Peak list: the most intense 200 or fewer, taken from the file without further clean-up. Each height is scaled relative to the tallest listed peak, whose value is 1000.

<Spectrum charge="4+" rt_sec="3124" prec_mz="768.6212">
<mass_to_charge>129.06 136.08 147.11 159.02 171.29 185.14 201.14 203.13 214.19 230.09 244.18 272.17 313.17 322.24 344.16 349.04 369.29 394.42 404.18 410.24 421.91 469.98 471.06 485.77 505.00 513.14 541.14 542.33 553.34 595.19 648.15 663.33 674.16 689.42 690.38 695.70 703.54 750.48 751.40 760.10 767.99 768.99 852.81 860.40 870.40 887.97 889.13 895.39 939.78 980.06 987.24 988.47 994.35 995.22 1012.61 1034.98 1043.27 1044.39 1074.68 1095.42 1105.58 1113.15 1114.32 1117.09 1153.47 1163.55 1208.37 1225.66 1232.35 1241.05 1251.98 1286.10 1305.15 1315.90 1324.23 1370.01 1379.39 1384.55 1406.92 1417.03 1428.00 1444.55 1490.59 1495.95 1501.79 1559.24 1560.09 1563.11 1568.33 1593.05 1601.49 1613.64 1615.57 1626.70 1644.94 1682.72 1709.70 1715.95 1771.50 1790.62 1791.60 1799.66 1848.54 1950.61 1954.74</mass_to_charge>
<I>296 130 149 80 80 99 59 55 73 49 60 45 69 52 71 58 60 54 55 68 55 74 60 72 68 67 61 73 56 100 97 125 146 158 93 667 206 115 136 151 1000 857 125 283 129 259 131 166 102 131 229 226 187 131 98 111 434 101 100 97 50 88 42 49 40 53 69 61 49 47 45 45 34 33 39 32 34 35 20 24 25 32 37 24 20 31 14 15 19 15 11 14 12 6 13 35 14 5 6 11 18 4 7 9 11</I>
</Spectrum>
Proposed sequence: LAEKESTEVPPTPSDIEMKEPDEN[+0.9840]GSLK
Conf.: 95%
Lower-ranked matches: none in contention
Formula: C130H211N31O52S
Calculated mass: 3070.4540 Da
Backbone bonds with an ion: 12 of 27
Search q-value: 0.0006
Observed mass: 3070.456 Da
Peak assignments:
y1-H2O: 129.06
y1: 147.11
b2: 185.14
y4: 404.18
b5-H2O: 553.34
y6: 648.15
y18^3+: 663.33
y19^3+: 695.70
y8: 860.40
b8-H2O: 870.40
y16^2+: 895.39
b9: 987.24
y18^2+: 994.35
y19^2+: 1043.27
a11: 1153.47
b11-H2O: 1163.55
y24^2+: 1315.90
b26^2+: 1406.92
y26^2+: 1444.55
y13: 1490.59
b18: 1954.74

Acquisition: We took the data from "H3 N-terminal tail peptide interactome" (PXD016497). The sample comes from Xenopus laevis. Conditions of this sample: material: egg extract; extract: biotinylated H3.3 N-terminal tail peptide pull-down, streptavidin beads. The digest was prepared with trypsin. The peptide ions were fragmented by HCD; the mass spectrometer was Orbitrap Fusion. Fragment tolerance: 0.5 m/z.